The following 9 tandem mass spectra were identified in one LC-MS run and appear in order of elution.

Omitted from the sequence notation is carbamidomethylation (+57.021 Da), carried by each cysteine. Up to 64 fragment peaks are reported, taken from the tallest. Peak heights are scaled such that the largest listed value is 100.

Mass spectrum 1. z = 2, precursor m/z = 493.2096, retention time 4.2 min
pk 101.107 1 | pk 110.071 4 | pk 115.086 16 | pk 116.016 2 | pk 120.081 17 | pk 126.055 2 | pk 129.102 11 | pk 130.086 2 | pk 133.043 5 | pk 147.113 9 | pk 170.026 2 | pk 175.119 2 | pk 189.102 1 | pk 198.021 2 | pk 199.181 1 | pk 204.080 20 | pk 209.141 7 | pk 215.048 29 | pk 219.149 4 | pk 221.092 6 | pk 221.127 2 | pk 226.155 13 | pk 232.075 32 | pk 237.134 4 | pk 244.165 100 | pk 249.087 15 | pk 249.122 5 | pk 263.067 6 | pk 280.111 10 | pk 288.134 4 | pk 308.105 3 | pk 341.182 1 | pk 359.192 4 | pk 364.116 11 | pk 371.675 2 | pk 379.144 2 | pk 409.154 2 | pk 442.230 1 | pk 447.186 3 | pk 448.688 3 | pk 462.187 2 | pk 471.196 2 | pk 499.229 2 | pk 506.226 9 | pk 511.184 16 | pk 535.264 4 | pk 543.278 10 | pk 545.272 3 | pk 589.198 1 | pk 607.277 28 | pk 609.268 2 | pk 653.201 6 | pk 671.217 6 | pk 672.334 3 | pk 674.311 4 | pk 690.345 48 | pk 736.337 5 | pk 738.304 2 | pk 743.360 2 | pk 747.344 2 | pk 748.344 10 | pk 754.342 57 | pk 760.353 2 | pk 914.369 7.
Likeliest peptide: ACFTM[+15.9949]DPK (prob. 0.99)
Theoretical neutral mass: 984.4045 Da; Error: +0.2 ppm
Identified fragments:
* 101.107 = imm(K)
* 120.081 = imm(F)
* 129.102 = y1-H2O+
* 130.086 = y1-NH3+
* 133.043 = imm(C(cam))
* 147.113 = y1+
* 204.080 = a2+
* 221.127 = int(FT-CO)
* 226.155 = y2-H2O+
* 232.075 = b2+
* 244.165 = y2+
* 249.122 = int(FT)
* 263.067 = int(M[+15.9949]D)
* 280.111 = int(CF-CO)
* 308.105 = int(CF)
* 341.182 = y3-H2O+
* 359.192 = y3+
* 364.116 = int(TM[+15.9949]D)
* 379.144 = b3+
* 409.154 = int(CFT)
* 442.230 = y4-CH4SO+
* 448.688 = y7-H2O++
* 506.226 = y4+
* 511.184 = int(FTM[+15.9949]D)
* 543.278 = y5-CH4SO+
* 607.277 = y5+
* 690.345 = y6-CH4SO+
* 736.337 = y6-H2O+
* 754.342 = y6+
* 914.369 = y7+

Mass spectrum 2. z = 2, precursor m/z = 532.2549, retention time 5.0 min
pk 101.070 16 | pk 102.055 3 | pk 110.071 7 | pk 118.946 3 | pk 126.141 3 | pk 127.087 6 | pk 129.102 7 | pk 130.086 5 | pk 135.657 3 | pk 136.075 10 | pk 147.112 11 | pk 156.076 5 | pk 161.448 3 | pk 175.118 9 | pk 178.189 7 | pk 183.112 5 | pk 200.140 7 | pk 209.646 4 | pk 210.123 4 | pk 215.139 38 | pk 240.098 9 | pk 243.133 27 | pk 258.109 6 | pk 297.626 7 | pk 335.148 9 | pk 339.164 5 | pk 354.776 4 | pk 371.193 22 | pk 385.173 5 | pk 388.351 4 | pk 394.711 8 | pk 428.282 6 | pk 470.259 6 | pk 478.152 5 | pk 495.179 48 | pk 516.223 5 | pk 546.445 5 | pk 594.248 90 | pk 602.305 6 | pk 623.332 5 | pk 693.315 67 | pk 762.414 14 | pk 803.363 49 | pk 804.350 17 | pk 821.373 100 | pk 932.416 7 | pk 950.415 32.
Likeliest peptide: IEQVVCCR (prob. 0.99)
Theoretical neutral mass: 1062.4950 Da; Error: +0.2 ppm
Identified fragments:
* 101.070 = imm(Q)
* 102.055 = imm(E)
* 175.118 = y1+
* 215.139 = a2+
* 240.098 = int(EQ-H2O)
* 243.133 = b2+
* 258.109 = int(EQ)
* 297.626 = y4++
* 335.148 = y2+
* 371.193 = b3+
* 470.259 = b4+
* 478.152 = y3-NH3+
* 495.179 = y3+
* 594.248 = y4+
* 693.315 = y5+
* 804.350 = y6-NH3+
* 821.373 = y6+
* 950.415 = y7+

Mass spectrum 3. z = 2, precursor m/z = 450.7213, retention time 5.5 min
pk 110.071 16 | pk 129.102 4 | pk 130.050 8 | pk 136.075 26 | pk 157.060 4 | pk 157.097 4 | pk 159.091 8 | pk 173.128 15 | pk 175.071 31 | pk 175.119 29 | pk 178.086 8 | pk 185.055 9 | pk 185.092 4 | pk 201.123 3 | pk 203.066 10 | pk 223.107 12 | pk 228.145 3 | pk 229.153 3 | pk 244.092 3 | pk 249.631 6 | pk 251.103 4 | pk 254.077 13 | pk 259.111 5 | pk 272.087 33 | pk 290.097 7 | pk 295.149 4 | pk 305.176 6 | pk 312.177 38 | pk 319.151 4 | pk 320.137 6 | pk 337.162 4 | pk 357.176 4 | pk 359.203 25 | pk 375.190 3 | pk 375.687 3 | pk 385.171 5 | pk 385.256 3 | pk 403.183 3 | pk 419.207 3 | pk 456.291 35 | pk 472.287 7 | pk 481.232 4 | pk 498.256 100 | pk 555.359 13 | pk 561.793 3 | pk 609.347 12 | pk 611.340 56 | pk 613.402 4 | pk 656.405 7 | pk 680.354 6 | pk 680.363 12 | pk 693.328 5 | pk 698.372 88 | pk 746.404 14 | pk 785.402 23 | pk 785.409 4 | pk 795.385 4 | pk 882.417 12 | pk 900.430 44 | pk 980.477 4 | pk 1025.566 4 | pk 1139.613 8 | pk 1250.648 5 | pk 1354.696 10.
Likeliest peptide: DSSLWHR (prob. 0.99)
Theoretical neutral mass: 899.4250 Da; Error: +3.4 ppm
Identified fragments:
* 110.071 = imm(H)
* 159.091 = imm(W)
* 173.128 = int(SL-CO)
* 175.071 = a2+
* 175.119 = y1+
* 185.055 = b2-H2O+
* 201.123 = int(SL)
* 203.066 = b2+
* 272.087 = b3-H2O+
* 290.097 = b3+
* 295.149 = y2-NH3+
* 312.177 = y2+
* 385.171 = b4-H2O+
* 403.183 = b4+
* 481.232 = y3-NH3+
* 498.256 = y3+
* 611.340 = y4+
* 680.363 = y5-H2O+
* 698.372 = y5+
* 785.402 = y6+
* 900.430 = parent+

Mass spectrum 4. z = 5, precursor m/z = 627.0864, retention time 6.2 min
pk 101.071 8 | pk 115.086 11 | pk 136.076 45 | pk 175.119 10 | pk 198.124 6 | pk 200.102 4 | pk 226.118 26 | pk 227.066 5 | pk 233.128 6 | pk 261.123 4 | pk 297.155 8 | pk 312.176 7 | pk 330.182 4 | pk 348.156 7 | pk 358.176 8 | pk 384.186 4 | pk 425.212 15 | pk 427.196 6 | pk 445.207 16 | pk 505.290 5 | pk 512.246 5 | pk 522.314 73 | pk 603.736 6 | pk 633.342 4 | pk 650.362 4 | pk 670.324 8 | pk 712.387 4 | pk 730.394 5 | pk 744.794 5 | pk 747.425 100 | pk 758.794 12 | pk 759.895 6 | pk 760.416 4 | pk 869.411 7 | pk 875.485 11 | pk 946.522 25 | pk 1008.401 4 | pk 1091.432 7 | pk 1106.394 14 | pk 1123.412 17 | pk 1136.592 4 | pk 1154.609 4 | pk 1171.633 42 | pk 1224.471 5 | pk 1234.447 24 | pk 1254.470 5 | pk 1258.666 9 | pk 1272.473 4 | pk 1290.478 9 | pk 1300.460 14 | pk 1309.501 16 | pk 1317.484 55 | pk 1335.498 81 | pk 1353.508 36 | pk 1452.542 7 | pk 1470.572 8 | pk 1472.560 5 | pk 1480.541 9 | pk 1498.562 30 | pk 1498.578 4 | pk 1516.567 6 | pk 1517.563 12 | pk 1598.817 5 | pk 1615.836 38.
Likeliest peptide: EDSSGMHHENQTYPPYSPQAQPQPIHR (prob. 0.90)
Theoretical neutral mass: 3130.3951 Da; Error: +0.2 ppm
Identified fragments:
* 101.071 = imm(Q)
* 136.076 = imm(Y)
* 175.119 = y1+
* 198.124 = int(PQ-CO)
* 200.102 = int(QA)
* 226.118 = int(PQ)
* 227.066 = b2-H2O+
* 233.128 = int(YP-CO)
* 261.123 = int(YP)
* 297.155 = int(PQA)
* 312.176 = y2+
* 348.156 = int(PYS)
* 358.176 = int(YPP)
* 384.186 = int(SPQA)
* 425.212 = int(PQAQ)
* 445.207 = int(PPYS)
* 505.290 = y4-NH3+
* 522.314 = y4+
* 633.342 = y5-NH3+
* 670.324 = int(PPYSPQ)
* 730.394 = y6-NH3+
* 747.425 = y6+
* 758.794 = b13++
* 759.895 = y13++
* 875.485 = y7+
* 946.522 = y8+
* 1106.394 = b10-H2O+
* 1154.609 = y10-NH3+
* 1171.633 = y10+
* 1234.447 = b11-H2O+
* 1258.666 = y11+
* 1335.498 = b12-H2O+
* 1353.508 = b12+
* 1498.562 = b13-H2O+
* 1516.567 = b13+
* 1598.817 = y14-NH3+
* 1615.836 = y14+

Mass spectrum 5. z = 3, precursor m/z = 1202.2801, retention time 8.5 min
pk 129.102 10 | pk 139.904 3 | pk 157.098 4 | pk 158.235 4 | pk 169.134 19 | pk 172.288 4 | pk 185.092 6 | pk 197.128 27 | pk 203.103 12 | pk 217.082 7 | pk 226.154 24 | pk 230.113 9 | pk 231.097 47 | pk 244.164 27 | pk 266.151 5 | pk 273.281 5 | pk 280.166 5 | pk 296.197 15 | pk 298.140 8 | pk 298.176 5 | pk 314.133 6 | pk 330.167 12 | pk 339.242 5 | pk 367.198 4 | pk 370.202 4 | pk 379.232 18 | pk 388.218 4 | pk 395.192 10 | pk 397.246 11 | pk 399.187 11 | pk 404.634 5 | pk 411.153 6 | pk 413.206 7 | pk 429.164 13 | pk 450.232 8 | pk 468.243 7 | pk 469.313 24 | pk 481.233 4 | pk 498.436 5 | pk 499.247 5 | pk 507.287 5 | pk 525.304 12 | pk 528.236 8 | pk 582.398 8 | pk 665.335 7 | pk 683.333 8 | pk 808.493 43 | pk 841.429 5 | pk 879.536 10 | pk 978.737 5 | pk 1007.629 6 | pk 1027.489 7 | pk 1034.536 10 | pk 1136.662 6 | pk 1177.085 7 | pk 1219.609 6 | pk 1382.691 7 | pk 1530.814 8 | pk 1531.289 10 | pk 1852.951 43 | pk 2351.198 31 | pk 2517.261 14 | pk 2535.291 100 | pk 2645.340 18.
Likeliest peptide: TEVSEPVVTQPSPSVSQPSTSQSEEKAPELPKPK (prob. 0.90)
Theoretical neutral mass: 3603.8156 Da; Error: +0.8 ppm
Identified fragments:
* 129.102 = y1-H2O+
* 157.098 = int(PS-CO)
* 169.134 = int(PV-CO)
* 185.092 = int(PS)
* 197.128 = int(PV)
* 203.103 = a2+
* 217.082 = int(SE)
* 226.154 = y2-H2O+
* 230.113 = int(TQ)
* 231.097 = b2+
* 244.164 = y2+
* 296.197 = int(PVV)
* 298.140 = int(APE)
* 314.133 = int(SEP)
* 330.167 = b3+
* 397.246 = int(PVVT)
* 399.187 = b4-H2O+
* 413.206 = int(VSEP)
* 468.243 = int(PSPSV)
* 469.313 = y4+
* 499.247 = int(PSVSQ)
* 525.304 = int(PVVTQ)
* 528.236 = b5-H2O+
* 582.398 = y5+
* 808.493 = y7+
* 841.429 = b8+
* 879.536 = y8+
* 1007.629 = y9+
* 1034.536 = y19++
* 1136.662 = y10+
* 1219.609 = y23++
* 1382.691 = y26++
* 1852.951 = y17+
* 2351.198 = y22+
* 2517.261 = y24-H2O+
* 2535.291 = y24+
* 2645.340 = y25-H2O+

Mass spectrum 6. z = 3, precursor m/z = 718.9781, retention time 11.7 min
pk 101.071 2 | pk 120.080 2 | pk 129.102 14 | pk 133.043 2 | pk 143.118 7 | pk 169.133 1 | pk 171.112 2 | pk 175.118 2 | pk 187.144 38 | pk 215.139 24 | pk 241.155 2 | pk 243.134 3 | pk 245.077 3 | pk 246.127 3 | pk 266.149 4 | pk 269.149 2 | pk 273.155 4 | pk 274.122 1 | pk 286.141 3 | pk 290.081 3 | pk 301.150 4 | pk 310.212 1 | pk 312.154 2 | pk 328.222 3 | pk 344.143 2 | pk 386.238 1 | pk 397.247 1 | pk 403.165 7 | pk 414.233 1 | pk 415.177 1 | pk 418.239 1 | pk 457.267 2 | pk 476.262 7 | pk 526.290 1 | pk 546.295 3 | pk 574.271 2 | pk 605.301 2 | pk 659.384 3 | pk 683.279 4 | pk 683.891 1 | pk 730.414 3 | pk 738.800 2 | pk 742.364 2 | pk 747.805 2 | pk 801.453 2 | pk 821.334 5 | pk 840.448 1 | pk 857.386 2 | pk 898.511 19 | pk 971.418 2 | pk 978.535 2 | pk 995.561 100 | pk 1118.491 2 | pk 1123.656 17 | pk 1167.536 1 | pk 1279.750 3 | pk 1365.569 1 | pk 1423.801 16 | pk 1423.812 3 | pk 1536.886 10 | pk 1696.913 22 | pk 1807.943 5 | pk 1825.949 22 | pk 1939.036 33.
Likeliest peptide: AVDEVFESCFNDHEPFGR (prob. 0.90)
Theoretical neutral mass: 2153.9113 Da; Error: +0.6 ppm
Identified fragments:
* 120.080 = imm(F)
* 133.043 = imm(C(cam))
* 143.118 = a2+
* 171.112 = b2+
* 175.118 = y1+
* 286.141 = b3+
* 415.177 = b4+
* 476.262 = y4+
* 605.301 = y5+
* 683.279 = y11++
* 738.800 = y12-H2O++
* 742.364 = y6+
* 747.805 = y12++
* 821.334 = y13++
* 857.386 = y7+
* 971.418 = y8+
* 1118.491 = y9+
* 1365.569 = y11+

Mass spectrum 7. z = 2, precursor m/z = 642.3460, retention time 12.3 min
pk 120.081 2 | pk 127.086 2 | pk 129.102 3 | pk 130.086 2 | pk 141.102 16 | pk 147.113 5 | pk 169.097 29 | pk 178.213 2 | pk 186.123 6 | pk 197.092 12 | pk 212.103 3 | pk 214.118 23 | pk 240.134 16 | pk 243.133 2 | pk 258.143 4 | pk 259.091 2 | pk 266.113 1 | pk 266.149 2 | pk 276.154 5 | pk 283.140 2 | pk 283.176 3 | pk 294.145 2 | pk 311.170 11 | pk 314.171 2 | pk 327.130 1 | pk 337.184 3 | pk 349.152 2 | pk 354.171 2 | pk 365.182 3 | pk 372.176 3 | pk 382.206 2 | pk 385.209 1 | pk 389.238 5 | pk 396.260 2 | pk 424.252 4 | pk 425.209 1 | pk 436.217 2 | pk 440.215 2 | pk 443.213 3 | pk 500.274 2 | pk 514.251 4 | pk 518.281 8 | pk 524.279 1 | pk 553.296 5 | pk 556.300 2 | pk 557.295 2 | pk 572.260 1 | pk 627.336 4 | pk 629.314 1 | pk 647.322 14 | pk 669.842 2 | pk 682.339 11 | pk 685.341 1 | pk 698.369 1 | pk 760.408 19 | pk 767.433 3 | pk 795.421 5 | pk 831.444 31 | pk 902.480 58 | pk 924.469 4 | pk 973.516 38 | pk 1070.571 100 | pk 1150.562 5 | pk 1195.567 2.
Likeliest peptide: VNPAAALEELEK (prob. 0.99)
Theoretical neutral mass: 1282.6769 Da; Error: +0.4 ppm
Identified fragments:
* 129.102 = y1-H2O+
* 130.086 = y1-NH3+
* 141.102 = int(PA-CO)
* 147.113 = y1+
* 169.097 = int(PA)
* 186.123 = a2+
* 197.092 = b2-NH3+
* 212.103 = int(NP)
* 214.118 = b2+
* 240.134 = int(PAA)
* 243.133 = int(LE)
* 258.143 = y2-H2O+
* 259.091 = int(EE)
* 276.154 = y2+
* 283.140 = int(NPA)
* 283.176 = a3+
* 294.145 = b3-NH3+
* 311.170 = b3+
* 314.171 = int(ALE)
* 365.182 = b4-NH3+
* 372.176 = int(LEE)
* 382.206 = b4+
* 385.209 = int(AALE)
* 389.238 = y3+
* 424.252 = int(PAAAL)
* 436.217 = b5-NH3+
* 443.213 = int(ALEE)
* 500.274 = y4-H2O+
* 518.281 = y4+
* 524.279 = b6+
* 553.296 = int(PAAALE)
* 629.314 = y5-H2O+
* 647.322 = y5+
* 760.408 = y6+
* 831.444 = y7+
* 902.480 = y8+
* 973.516 = y9+
* 1070.571 = y10+

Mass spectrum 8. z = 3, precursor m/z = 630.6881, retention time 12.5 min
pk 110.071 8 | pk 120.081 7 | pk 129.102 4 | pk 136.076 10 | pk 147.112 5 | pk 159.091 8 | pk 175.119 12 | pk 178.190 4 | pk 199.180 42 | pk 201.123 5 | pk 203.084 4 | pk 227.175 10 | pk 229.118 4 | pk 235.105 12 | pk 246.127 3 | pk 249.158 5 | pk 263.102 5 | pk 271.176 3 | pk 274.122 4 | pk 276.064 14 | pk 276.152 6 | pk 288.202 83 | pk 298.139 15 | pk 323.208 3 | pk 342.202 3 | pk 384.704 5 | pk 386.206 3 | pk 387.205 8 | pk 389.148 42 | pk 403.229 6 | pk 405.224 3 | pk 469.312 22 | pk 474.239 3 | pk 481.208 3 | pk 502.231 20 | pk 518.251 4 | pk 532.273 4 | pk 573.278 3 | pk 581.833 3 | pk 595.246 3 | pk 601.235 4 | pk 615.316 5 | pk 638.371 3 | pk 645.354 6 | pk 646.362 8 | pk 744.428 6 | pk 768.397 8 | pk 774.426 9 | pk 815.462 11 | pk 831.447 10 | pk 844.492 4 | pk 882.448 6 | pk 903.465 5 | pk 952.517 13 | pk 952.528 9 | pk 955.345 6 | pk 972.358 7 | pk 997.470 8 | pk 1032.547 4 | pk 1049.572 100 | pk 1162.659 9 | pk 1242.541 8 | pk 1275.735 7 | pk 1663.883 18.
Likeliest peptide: IIDCLLLPHAVLQQEK (prob. 0.99)
Theoretical neutral mass: 1889.0445 Da; Error: -1.0 ppm
Identified fragments:
* 110.071 = imm(H)
* 129.102 = y1-H2O+
* 147.112 = y1+
* 199.180 = a2+
* 201.123 = int(ID-CO)
* 227.175 = b2+
* 229.118 = int(ID)
* 246.127 = int(CL-CO)
* 274.122 = int(CL)
* 276.064 = int(DC)
* 276.152 = y2+
* 342.202 = b3+
* 386.206 = y3-H2O+
* 387.205 = int(CLL)
* 389.148 = int(IDC)
* 405.224 = int(PHAV)
* 474.239 = a4+
* 502.231 = b4+
* 532.273 = y4+
* 581.833 = y10++
* 615.316 = b5+
* 638.371 = y11++
* 645.354 = y5+
* 646.362 = int(PHAVLQ)
* 744.428 = y6+
* 815.462 = y7+
* 952.517 = y8+
* 1032.547 = y9-NH3+
* 1049.572 = y9+
* 1162.659 = y10+
* 1275.735 = y11+
* 1663.883 = y14+

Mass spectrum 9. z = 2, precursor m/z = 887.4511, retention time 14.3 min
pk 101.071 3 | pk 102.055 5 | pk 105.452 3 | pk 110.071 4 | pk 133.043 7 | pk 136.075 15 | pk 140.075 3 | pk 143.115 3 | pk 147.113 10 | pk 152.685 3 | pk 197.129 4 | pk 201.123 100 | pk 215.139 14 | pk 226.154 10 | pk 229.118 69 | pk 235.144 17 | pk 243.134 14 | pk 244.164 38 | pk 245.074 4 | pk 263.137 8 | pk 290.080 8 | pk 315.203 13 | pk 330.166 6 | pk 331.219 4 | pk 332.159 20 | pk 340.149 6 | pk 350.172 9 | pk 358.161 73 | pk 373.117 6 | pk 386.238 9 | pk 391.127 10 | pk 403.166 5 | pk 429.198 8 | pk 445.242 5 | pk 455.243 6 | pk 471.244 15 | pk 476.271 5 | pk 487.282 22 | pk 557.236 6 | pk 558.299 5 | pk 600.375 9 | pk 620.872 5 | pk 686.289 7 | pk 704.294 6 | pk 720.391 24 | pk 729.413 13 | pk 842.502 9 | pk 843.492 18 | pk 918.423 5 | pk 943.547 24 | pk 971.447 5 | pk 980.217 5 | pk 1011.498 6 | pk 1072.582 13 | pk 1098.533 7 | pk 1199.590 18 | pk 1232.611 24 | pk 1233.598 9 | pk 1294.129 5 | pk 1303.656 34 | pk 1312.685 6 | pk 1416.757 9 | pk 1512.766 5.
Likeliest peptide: DLELACETIEITAAPK (prob. 0.99)
Theoretical neutral mass: 1772.8866 Da; Error: +0.6 ppm
Identified fragments:
* 102.055 = imm(E)
* 133.043 = imm(C(cam))
* 147.113 = y1+
* 197.129 = int(TI-H2O)
* 201.123 = a2+
* 215.139 = int(TI)
* 226.154 = y2-H2O+
* 229.118 = b2+
* 243.134 = int(LE)
* 244.164 = y2+
* 290.080 = int(CE)
* 315.203 = y3+
* 330.166 = a3+
* 340.149 = b3-H2O+
* 358.161 = b3+
* 373.117 = int(CET-H2O)
* 386.238 = y4+
* 391.127 = int(CET)
* 471.244 = b4+
* 487.282 = y5+
* 600.375 = y6+
* 729.413 = y7+
* 842.502 = y8+
* 943.547 = y9+
* 1072.582 = y10+
* 1232.611 = y11+
* 1303.656 = y12+
* 1416.757 = y13+
Probably co-isolated: YVSLITSYQPFSLEK (2+, m/z 887.97): b2+ 263.137, b3+ 350.172, y4+ 476.271, y6+ 720.391, y10+ 1199.590, y11+ 1312.685

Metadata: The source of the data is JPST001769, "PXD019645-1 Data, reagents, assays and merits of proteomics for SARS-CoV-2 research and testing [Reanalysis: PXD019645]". The data also served to build spectral libraries for DIA and PRM assays of SARS-CoV-2 proteins. Proteolytic enzyme: trypsin. Measurements were performed with Orbitrap Fusion Lumos as the instrument.